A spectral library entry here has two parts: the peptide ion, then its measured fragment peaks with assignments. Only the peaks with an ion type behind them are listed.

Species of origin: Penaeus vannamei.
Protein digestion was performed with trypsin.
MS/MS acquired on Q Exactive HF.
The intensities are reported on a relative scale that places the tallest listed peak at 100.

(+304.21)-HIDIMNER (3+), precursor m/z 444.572
102.055 6 [imm(E)]
104.053 8 [imm(M)]
110.071 100 [imm(H)]
112.087 5 [imm(R-NH3)]
158.093 6 [y1-NH3]
175.119 35 [y1]
221.638 45 [b1++]
335.693 38 [b3++]
392.240 6 [b4++]
401.172 6 [y3-NH3]
414.275 18 [a1]
418.201 8 [y3]
442.268 40 [b1]
549.244 22 [y4]
662.329 29 [y5]
777.354 44 [y6]
890.438 10 [y7]
Confidence: secure

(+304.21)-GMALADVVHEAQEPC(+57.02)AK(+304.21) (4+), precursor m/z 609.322
101.071 10 [imm(Q)]
102.055 51 [imm(E)]
110.072 43 [imm(H)]
362.229 10 [b1]
390.222 20 [y4++]
451.315 100 [y1]
522.353 35 [y2]
564.306 22 [b3]
599.826 12 [b9++]
664.349 25 [b10++]
677.394 10 [b4]
682.389 14 [y3]
699.870 18 [b11++]
763.899 11 [b12++]
779.427 22 [y4]
828.423 20 [b13++]
863.459 16 [b6]
962.524 10 [b7]
1061.594 14 [b8]
Confidence: secure

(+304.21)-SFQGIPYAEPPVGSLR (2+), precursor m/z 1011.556
136.076 4 [imm(Y)]
157.097 5 [internal VG]
158.093 3 [y1-NH3]
175.119 27 [y1]
233.129 3 [internal PY-CO]
261.124 3 [internal PY]
288.205 3 [y2]
294.181 5 [internal PPV]
332.162 3 [internal PYA]
351.203 3 [internal PPVG]
392.239 24 [b1]
432.258 5 [y4]
511.314 10 [a2]
521.300 6 [b2-H2O]
539.307 11 [b2]
611.350 4 [y6-NH3]
628.379 4 [y6]
639.375 7 [a3]
667.366 25 [b3]
696.400 3 [a4]
706.386 5 [b4-H2O]
707.416 3 [y7-H2O]
708.405 24 [y7-NH3]
724.386 57 [b4]
725.429 100 [y7]
809.478 32 [a5]
836.473 5 [y8-H2O]
837.471 45 [b5]
925.518 8 [y9]
1002.547 3 [parent-H2O++]
1003.054 5 [parent-NH3++]
1088.574 4 [y10]
1097.586 3 [b7]
1168.623 6 [b8]
1185.625 75 [y11]
1297.683 9 [b9]
1298.704 10 [y12]
1355.733 16 [y13]
1466.790 3 [y14-NH3]
1483.806 6 [y14]
1630.876 7 [y15]
1717.875 17 [b14-NH3]
1718.888 22 [b14-NH3 iso1]
Confidence: secure

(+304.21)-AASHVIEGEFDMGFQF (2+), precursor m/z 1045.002
101.071 14 [imm(Q)]
104.053 5 [imm(M)]
110.072 13 [imm(H)]
166.086 13 [y1]
177.102 19 [internal GF-CO]
187.071 5 [internal EG]
205.097 15 [internal GF]
243.134 4 [internal IE]
247.074 4 [internal DM]
263.102 6 [internal FD]
276.134 79 [y2-H2O]
277.115 42 [y2-NH3]
294.144 21 [y2]
298.103 4 [internal EGE-H2O]
304.095 9 [internal DMG]
316.112 4 [internal EGE]
333.156 8 [internal GFQ]
334.137 4 [internal GEF]
336.138 6 [internal MGF]
376.243 31 [b1]
424.184 6 [y3-NH3]
447.281 24 [b2]
449.167 6 [internal GEFD]
451.166 8 [internal FDMG]
464.194 4 [internal MGFQ]
516.304 8 [b3-H2O]
534.313 24 [b3]
535.299 25 [b8++]
599.819 52 [b9++]
643.379 16 [a4]
653.362 18 [b4-H2O]
671.372 59 [b4]
673.359 16 [b10++]
721.861 12 [b11-H2O++]
730.867 100 [b11++]
742.448 13 [a5]
770.440 68 [b5]
796.387 6 [b12++]
815.890 4 [b13-H2O++]
824.899 20 [b13++]
883.526 41 [b6]
1012.572 24 [b7]
1069.584 7 [b8]
1198.632 14 [b9]
1345.701 4 [b10]
1460.730 13 [b11]
1648.797 4 [b13]
Confidence: secure

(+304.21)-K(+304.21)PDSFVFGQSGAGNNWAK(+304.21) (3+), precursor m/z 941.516
101.071 15 [imm(Q)]
159.090 14 [imm(W)]
216.099 13 [internal SGA]
369.258 65 [b1++]
451.316 100 [y1]
475.299 58 [b3++]
518.815 17 [b4++]
522.353 51 [y2]
583.339 11 [b5-H2O++]
592.349 61 [b5++]
641.882 61 [b6++]
708.432 19 [y3]
715.421 16 [b7++]
737.509 89 [b1]
743.931 15 [b8++]
807.954 17 [b9++]
822.467 12 [y4]
842.453 21 [b10-H2O++]
851.476 12 [b10++]
870.973 11 [b11-H2O++]
993.542 21 [y6]
1064.569 11 [y7]
1121.604 15 [y8]
1208.635 17 [y9]
1282.740 11 [b6]
1393.695 11 [y11]
Confidence: secure